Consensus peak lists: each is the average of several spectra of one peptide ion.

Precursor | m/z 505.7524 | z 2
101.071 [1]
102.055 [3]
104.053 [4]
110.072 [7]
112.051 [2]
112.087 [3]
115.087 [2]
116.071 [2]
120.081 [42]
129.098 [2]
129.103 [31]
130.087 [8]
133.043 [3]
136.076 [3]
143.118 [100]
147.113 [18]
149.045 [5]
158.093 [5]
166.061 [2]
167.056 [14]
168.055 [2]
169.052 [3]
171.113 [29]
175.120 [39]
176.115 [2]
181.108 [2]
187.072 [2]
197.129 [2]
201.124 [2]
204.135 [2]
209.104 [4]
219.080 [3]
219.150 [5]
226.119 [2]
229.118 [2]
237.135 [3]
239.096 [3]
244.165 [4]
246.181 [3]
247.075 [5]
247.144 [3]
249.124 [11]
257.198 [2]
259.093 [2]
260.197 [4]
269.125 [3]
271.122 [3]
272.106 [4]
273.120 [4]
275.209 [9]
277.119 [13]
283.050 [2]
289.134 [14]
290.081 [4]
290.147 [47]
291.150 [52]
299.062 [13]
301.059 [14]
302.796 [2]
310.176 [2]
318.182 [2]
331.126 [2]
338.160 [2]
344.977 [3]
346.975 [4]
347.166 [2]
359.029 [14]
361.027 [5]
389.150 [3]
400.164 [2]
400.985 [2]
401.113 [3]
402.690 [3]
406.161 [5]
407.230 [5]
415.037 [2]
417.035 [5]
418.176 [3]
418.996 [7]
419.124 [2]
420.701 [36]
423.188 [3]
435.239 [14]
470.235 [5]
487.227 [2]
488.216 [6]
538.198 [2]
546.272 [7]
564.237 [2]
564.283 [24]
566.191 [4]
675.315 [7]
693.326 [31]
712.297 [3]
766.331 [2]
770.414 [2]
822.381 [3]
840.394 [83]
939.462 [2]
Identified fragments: 102.06 -> imm E; 120.08 -> imm F; 129.10 -> y1-18; 130.09 -> y1-17; 133.04 -> imm C(cam); 143.12 -> a2; 147.11 -> y1; 171.11 -> b2; 219.15 -> internal VF-28; 247.14 -> internal VF; 249.12 -> internal FE-28; 257.20 -> y2-18; 259.09 -> internal EE; 275.21 -> y2; 277.12 -> internal FE; 289.13 -> internal C(cam)K; 290.08 -> internal EC(cam); 318.18 -> b3; 338.16 -> y5-18^2; 347.17 -> y5^2; 400.16 -> internal EC(cam)K-18; 401.11 -> internal EEC(cam)-18; 406.16 -> internal FEE; 418.18 -> internal EC(cam)K; 419.12 -> internal EEC(cam); 420.70 -> y6^2; 435.24 -> y3; 470.24 -> y7^2; 546.27 -> y4-18; 564.28 -> y4; 566.19 -> internal FEEC(cam); 675.32 -> y5-18; 693.33 -> y5; 822.38 -> y6-18; 840.39 -> y6; 939.46 -> y7
ID: AVFEEC(cam)KK
Conf.: almost certain
Modifications: carbamidomethylation on C6
Elemental formula: C44H71N11O14S
Explained intensity: 59%

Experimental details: Sample species: Escherichia coli. Precursor fragmentation: HCD.